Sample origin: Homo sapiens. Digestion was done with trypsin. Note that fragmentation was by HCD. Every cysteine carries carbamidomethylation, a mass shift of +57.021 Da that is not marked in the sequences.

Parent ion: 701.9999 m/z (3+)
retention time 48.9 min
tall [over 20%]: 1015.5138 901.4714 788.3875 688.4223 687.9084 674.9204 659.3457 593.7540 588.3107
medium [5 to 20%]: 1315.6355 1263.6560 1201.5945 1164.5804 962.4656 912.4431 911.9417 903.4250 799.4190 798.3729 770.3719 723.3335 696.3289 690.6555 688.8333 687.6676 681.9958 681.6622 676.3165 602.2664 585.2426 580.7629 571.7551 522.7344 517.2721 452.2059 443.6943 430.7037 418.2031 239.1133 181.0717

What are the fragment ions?
418.2031 y3 +QDR; 517.2721 y4 +V; 588.3107 y5 +A; 659.3457 y6 +A; 788.3875 y7 +E; 901.4714 y8 +I; 1015.5138 y9 +N; 1201.5945 y10 +W; 1315.6355 y11 +N; 911.9417 y15^2+; 962.4656 y16^2+ +T; 181.0717 b1 +[Carbamyl]-H; 452.2059 b7^2+; 602.2664 b9^2+ +WN; 723.3335 b11^2+ +IE; 770.3719 y7-18; 903.4250 y15-17^2+; 443.6943 b7-17^2+; 593.7540 b9-17^2+; 696.3289 precursor-17^3+; 912.4431 y15^2+ isotope

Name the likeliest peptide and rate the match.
{"[Carbamyl]-HTLEQHNWNIEAAVQDR": "99%"}